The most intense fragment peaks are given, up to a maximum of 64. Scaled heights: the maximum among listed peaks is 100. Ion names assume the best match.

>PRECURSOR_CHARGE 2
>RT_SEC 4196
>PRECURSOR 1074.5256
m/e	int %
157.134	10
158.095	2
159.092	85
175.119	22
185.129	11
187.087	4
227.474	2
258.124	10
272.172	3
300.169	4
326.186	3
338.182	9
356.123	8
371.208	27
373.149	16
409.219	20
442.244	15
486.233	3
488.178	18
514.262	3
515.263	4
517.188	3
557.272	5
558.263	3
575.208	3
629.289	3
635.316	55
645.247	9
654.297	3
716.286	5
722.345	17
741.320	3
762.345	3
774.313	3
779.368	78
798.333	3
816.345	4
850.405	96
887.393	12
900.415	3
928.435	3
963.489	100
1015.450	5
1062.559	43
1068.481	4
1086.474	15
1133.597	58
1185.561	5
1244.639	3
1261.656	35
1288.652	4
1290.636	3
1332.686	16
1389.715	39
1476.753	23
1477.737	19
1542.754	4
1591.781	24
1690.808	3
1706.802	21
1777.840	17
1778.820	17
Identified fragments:
- 175.119: y_1 +R
- 338.182: y_2 +Y
- 409.219: y_3 +A
- 635.316: y_5 +PE
- 722.345: y_6 +S
- 779.368: y_7 +G
- 850.405: y_8 +A
- 963.489: y_9 +I
- 1062.559: y_10 +V
- 1133.597: y_11 +A
- 1261.656: y_12 +Q
- 1332.686: y_13 +A
- 1389.715: y_14 +G
- 1476.753: y_15 +S
- 1591.781: y_16 +D
- 1706.802: y_17 +D
- 1777.840: y_18 +A
- 185.129: b_2 +AL
- 371.208: b_3 +W
- 442.244: b_4 +A
- 557.272: b_5 +D
- 816.345: b_8 +DSG
- 887.393: b_9 +A
- 1015.450: b_10 +Q
- 1185.561: b_12 +AV
- 158.095: y_1-NH3
- 762.345: y_7-NH3
- 1244.639: y_12-NH3
- 741.320: b_7-H2O
- 1068.481: b_11-H2O
- 157.134: a_2
- 258.124: int WA
- 300.169: int LW
- 373.149: int WAD
- 486.233: int LWAD
- 488.178: int WADD
- 159.092: immonium W
Best hit: ALWADDSGAQAVIAGSPEAYR
Confidence: 99%
Mods: none
Monoisotopic mass: 2147.0283 Da
Cleavages seen: 18 of 20
Organism: Myxococcus xanthus

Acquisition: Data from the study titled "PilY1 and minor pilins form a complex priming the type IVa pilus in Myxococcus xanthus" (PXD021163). Sample origin: Myxococcus xanthus DK 1622. The sample: strain: DK1622 derivative. Proteins were cut into peptides with trypsin. Spectrometer: Q Exactive.